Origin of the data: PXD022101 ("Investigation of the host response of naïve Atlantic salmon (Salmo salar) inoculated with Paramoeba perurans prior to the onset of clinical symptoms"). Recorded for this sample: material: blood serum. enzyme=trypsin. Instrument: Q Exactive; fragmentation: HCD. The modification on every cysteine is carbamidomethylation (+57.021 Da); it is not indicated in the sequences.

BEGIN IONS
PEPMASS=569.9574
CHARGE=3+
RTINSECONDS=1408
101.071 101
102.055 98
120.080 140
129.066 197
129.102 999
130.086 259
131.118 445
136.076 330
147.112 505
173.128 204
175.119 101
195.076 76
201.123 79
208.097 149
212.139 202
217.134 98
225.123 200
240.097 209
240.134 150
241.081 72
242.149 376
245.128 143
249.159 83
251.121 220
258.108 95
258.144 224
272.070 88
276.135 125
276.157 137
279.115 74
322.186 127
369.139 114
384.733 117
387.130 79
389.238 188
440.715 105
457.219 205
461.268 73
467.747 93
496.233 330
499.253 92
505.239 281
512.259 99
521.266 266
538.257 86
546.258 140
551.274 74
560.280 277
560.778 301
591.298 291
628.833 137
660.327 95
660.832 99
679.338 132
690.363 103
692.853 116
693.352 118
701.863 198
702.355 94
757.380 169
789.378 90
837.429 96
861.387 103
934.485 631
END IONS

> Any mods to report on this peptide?
Yes, modified as follows: oxidation on M5.

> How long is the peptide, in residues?
It contains 14 residues.

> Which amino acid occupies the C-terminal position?
Lysine, i.e. K.

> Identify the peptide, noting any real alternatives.
IQEQM(+15.99)KPFVSDIEK 0.99

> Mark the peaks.
ion	m/z
y1-H2O	129.102
y8	934.485
y1	147.112
b2	242.149
y5	591.298
y1-NH3	130.086
y2-H2O	258.144
b2-NH3	225.123
y3	389.238
immonium F	120.080
internal PFVSD	546.258
y2	276.157
y6	690.363
immonium Q	101.071
y11-NH3^2	660.832
immonium E	102.055
y7	837.429
b11^2	660.327
y8^2	467.747
b4	499.253
y13-NH3^2	789.378

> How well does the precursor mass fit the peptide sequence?
Calculation gives m/z 569.9589, hence an error of -2.7 ppm.

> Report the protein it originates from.
Type-4 ice-structuring protein LS-12 (AFP4, B5XDA4), residues 79 to 92.

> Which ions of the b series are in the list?
b2, b4 and b11.